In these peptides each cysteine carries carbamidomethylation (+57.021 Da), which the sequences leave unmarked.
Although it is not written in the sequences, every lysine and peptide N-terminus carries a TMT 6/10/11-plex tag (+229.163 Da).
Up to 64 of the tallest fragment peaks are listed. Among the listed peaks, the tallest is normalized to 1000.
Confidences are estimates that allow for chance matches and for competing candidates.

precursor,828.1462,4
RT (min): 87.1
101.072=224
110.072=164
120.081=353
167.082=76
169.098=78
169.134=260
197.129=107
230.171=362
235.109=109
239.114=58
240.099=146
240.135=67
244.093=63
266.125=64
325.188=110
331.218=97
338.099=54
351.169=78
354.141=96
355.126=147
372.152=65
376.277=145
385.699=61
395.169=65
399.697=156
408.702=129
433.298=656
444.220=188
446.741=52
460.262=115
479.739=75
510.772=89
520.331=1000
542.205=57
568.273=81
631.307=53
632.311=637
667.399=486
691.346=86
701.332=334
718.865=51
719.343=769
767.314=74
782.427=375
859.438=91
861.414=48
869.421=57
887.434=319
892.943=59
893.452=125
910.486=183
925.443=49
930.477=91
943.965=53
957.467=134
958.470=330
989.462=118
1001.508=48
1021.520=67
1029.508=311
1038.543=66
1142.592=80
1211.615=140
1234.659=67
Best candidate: TEGDSPAAALS(ph)PQM(ox)HQEPVQQDFSGK
Match confidence: very high, 99%
Mods: phosphorylation on S11 and oxidation on M14 | Precursor error: +3.9 ppm | Share of listed intensity explained: 84% | Bond coverage: 16 of 25 | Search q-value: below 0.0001 | Protein: Ankyrin-2 (Ank2, Q8C8R3) | Residues: 3682-3707 | Precursor neutral mass: 3308.556 Da | Order not fixed by the main ion series: G3-D4, P6-A7, S11-E17, P18-V19
Labelled peaks:
101.072=224 [Imm-Q]
110.072=164 [Imm-H]
120.081=353 [Imm-F]
167.082=76 [?]
169.098=78 [int PA]
169.134=260 [int PV-CO]
197.129=107 [int PV]
230.171=362 [tag ion]
235.109=109 [int FS]
239.114=58 [?]
240.099=146 [?]
240.135=67 [int PAA]
244.093=63 [int QD]
266.125=64 [int HQ]
325.188=110 [int PVQ]
331.218=97 [b1]
338.099=54 [?]
351.169=78 [?]
354.141=96 [?]
355.126=147 [?]
372.152=65 [int QQD]
376.277=145 [y1]
385.699=61 [?]
395.169=65 [int HQE]
399.697=156 [?]
408.702=129 [?]
433.298=656 [y2]
444.220=188 [?]
446.741=52 [y6-H2O++]
460.262=115 [b2]
479.739=75 [?]
510.772=89 [y7-H2O++]
520.331=1000 [y3]
542.205=57 [int M(ox)HQE]
568.273=81 [int PVQQD]
631.307=53 [?]
632.311=637 [b4]
667.399=486 [y4]
691.346=86 [a5]
701.332=334 [b5-H2O]
718.865=51 [?]
719.343=769 [b5]
767.314=74 [int PQM(ox)HQE]
782.427=375 [y5]
859.438=91 [a7]
861.414=48 [?]
869.421=57 [b7-H2O]
887.434=319 [b7]
892.943=59 [?]
893.452=125 [y6-NH3]
910.486=183 [y6]
925.443=49 [?]
930.477=91 [a8]
943.965=53 [?]
957.467=134 [?]
958.470=330 [b8]
989.462=118 [b17-H3PO4++]
1001.508=48 [a9]
1021.520=67 [y7-NH3]
1029.508=311 [b9]
1038.543=66 [y7]
1142.592=80 [b10]
1211.615=140 [b11-H3PO4]
1234.659=67 [y9]

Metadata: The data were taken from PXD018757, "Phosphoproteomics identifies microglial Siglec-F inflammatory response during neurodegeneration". Sampled organism(s): Mus musculus. Sample conditions: method: TMT labelled, phosphopeptide enrichment, LC-MS/MS. Protein cleavage by trypsin. Fragmentation by HCD.